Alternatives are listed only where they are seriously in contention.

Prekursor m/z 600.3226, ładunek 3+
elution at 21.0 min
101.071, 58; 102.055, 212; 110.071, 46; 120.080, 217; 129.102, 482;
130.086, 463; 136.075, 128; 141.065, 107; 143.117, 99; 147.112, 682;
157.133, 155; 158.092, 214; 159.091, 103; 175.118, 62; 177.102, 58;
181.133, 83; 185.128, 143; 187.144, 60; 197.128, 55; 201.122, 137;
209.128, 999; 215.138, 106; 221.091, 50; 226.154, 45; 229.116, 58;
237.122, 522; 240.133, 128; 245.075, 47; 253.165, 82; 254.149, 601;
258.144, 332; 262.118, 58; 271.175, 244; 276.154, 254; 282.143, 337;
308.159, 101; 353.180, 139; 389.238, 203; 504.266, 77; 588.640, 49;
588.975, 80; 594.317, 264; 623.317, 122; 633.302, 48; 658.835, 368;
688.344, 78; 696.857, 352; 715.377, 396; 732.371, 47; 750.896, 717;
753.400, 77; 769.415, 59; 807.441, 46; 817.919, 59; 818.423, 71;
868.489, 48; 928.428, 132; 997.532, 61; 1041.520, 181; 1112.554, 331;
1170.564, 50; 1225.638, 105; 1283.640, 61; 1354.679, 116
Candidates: {"[Carbamidomethyl]-QIALALRDEVEDLEK": "moderate"}
Observed mass: 1797.946 Da
Assigned peaks:
| m/z | ion |
|---|---|
| 101.071 | immonium Q |
| 102.055 | immonium E |
| 129.102 | y1-H2O |
| 130.086 | y1-NH3 |
| 147.112 | y1 |
| 157.133 | int IA-CO |
| 158.092 | a1 |
| 185.128 | int IA |
| 201.122 | int EV-CO |
| 229.116 | int EV |
| 245.075 | int DE |
| 258.144 | y2-H2O |
| 271.175 | a2 |
| 276.154 | y2 |
| 282.143 | b2-NH3 |
| 353.180 | b3-NH3 |
| 389.238 | y3 |
| 504.266 | y4 |
| 594.317 | precursor-H2O(3+) |
| 623.317 | y10(2+) |
| 633.302 | y5 |
| 658.835 | y11(2+) |
| 696.857 | b12-H2O(2+) |
| 715.377 | y12(2+) |
| 732.371 | y6 |
| 750.896 | y13(2+) |
| 753.400 | b13-H2O(2+) |
| 807.441 | y14(2+) |
| 817.919 | b14-H2O(2+) |
| 818.423 | b14-H2O(2+) M+1 |

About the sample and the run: The digest was prepared with trypsin. MS/MS on Q Exactive HF, fragmentation by HCD.